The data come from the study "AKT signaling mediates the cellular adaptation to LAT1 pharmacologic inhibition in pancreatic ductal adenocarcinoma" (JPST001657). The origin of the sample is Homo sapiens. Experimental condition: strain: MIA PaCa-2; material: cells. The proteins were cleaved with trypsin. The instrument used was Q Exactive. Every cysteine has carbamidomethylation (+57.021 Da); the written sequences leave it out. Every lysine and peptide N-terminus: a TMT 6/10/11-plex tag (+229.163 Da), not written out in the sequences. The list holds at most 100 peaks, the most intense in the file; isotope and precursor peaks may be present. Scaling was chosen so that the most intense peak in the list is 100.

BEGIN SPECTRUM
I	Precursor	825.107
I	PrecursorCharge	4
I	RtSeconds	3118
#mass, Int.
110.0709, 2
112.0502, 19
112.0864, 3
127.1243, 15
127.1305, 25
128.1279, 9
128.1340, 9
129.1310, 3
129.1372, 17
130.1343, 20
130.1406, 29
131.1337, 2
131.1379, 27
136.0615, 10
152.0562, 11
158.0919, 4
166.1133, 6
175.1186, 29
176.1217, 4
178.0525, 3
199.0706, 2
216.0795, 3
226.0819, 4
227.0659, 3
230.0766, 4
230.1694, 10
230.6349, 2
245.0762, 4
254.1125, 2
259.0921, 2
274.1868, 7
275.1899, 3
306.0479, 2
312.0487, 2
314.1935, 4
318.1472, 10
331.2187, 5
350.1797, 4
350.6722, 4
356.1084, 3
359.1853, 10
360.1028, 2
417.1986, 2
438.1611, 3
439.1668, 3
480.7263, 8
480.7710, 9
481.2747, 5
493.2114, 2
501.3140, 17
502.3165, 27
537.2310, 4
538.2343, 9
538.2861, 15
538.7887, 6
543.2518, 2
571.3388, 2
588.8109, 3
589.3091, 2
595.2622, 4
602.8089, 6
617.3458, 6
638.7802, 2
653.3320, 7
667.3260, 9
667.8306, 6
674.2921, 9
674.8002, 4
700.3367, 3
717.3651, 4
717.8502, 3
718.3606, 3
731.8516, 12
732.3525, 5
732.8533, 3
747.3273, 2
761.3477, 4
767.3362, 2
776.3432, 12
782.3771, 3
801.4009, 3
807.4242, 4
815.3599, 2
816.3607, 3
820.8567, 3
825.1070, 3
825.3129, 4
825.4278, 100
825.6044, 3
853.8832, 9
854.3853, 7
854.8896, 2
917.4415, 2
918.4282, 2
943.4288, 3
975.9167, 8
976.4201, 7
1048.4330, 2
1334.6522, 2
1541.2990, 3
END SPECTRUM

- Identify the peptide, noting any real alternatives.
  EKEDDEEEEDEDASGGDQDQEERR (confident)

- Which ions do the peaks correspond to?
  - reporter, 130.14
- y_1, 175.12
- reporter, 131.14
- reporter, 127.13
- reporter, 130.13
- reporter, 129.14
- b_5²⁺, 538.29
- reporter, 127.12
- b_8²⁺, 731.85
- whole tag, 230.17
- y_5²⁺, 359.19
- y_8²⁺, 538.23
- b_10²⁺, 853.88
- b_7²⁺, 667.33
- reporter, 128.13
- y_12²⁺, 674.29
- b_4²⁺, 480.77
- reporter, 128.13
- b_12²⁺, 975.92
- y_7²⁺, 480.73
- b_10²⁺ isotope, 854.39
- b_12²⁺ isotope, 976.42
- b_6²⁺, 602.81
- y_2²⁺, 166.11
- b_5²⁺ isotope, 538.79
- b_7²⁺ isotope, 667.83
- y_2, 331.22
- b_4²⁺ isotope, 481.27
- b_8²⁺ isotope, 732.35
- y_5-NH3²⁺, 350.67
- y_1-NH3, 158.09
- int(GGD), 230.08
- int(ED), 245.08
- y_10²⁺, 595.26
- y_1 isotope, 176.12
- y_5, 717.37
- y_5-H2O²⁺, 350.18
- y_2-NH3, 314.19
- int(ED-H2O), 227.07
- b_8²⁺ 2nd isotope, 732.85
- y_5-NH3, 700.34
- Imm-R-NH3, 112.09
- parent⁴⁺, 825.11
- y_7-NH3, 943.43
- reporter, 129.13
- parent-NH3⁴⁺, 820.86
- b_10²⁺ 2nd isotope, 854.89
- y_11²⁺, 638.78
- y_3²⁺, 230.63
- int(EE), 259.09
- y_6-NH3, 815.36
- int(EDD), 360.10
- reporter, 131.13
- int(QEER), 543.25

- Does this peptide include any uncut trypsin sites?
  2 in total, after K2 and R23.

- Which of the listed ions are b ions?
  b4, b5, b6, b7, b8, b10 and b12.